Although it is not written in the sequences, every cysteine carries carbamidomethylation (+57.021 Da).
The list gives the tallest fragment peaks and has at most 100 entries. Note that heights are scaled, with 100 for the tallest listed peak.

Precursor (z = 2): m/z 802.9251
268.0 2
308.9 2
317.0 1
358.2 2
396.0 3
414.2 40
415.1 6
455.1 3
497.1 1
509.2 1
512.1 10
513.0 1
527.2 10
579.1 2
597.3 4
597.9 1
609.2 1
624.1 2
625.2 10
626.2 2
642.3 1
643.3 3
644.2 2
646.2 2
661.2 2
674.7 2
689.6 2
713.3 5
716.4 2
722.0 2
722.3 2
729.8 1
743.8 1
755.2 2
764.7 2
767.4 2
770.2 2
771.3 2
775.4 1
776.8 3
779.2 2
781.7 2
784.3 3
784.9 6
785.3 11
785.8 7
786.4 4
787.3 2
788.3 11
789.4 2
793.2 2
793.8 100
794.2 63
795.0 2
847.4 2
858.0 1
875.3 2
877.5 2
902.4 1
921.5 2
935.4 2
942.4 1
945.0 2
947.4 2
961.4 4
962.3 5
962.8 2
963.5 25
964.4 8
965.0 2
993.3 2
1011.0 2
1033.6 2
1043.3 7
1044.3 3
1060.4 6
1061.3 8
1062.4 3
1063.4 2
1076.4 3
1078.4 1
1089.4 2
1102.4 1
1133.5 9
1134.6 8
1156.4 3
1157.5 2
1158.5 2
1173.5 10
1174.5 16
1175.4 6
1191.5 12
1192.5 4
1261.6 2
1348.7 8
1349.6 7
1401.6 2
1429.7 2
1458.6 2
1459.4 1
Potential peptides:
1. QQSQGIYSWLPLGK: almost certain
Share of listed intensity explained: 59%; Cleavages seen: 7 of 13; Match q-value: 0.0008; Order not fixed by the main ion series: S3-Q4, Y7-S8, P11-K14
Peaks accounted for: 414.2 y4; 415.1 y4 M+1; 455.1 b4-NH3; 512.1 b5-NH3; 513.0 b5-NH3 M+1; 527.2 y5; 624.1 b6-H2O; 625.2 b6-NH3; 626.2 b6-NH3 M+1; 713.3 y6; 788.3 b7-NH3; 789.4 b7-NH3 M+1; 793.8 precursor-H2O^2; 963.5 y8; 964.4 y8 M+1; 1060.4 b9-H2O; 1061.3 b9-NH3; 1062.4 b9-NH3 M+1; 1076.4 y9; 1133.5 y10; 1134.6 y10 M+1; 1173.5 b10-H2O; 1174.5 b10-NH3; 1175.4 b10-NH3 M+1; 1191.5 b10; 1192.5 b10 M+1; 1348.7 y12; 1349.6 y12 M+1

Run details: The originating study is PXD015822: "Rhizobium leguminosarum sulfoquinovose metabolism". Organism of origin: Rhizobium cf. leguminosarum. Sample conditions: material: whole cell lysate; treatment: sulfoquinovose. Cleaved with trypsin. The peptide ions were fragmented by CID; the mass spectrometer was LTQ Orbitrap Elite. MS2 resolution: low (0.5 m/z tolerance).